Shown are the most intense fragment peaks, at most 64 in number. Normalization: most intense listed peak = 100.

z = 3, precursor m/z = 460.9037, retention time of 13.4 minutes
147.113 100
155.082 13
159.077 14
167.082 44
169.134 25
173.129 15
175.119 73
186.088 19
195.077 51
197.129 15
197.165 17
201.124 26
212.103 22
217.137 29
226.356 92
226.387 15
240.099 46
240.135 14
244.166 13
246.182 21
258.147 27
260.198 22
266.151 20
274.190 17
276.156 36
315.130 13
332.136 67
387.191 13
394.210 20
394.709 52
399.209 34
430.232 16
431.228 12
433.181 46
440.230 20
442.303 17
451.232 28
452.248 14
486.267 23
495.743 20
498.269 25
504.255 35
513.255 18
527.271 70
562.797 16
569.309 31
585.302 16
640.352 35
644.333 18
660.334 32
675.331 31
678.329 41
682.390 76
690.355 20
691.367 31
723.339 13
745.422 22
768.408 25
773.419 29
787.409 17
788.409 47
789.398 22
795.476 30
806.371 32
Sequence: [+57.0215]-QAVEQQIQSHR, 0.80
Neutral mass: 1379.689 Da
Ions assigned:
- y1, 175.12
- b1, 186.09
- b2-NH3, 240.10
- y3, 399.21
- y7-NH3++, 440.23
- QQIQ internal, 498.27
- y8-H2O++, 504.26
- y8++, 513.26
- y4, 527.27
- y9++, 562.80
- y5, 640.35
- b6-H2O, 723.34
- y6, 768.41

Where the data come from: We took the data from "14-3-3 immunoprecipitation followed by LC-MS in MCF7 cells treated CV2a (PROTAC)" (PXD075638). The specimen is from Homo sapiens. Recorded for this sample: strain: MCF7; material: cells; extract: pan-14-3-3 immunoprecipitation. Proteolytic enzyme: trypsin. Spectra from Orbitrap Exploris 480, fragmentation method HCD.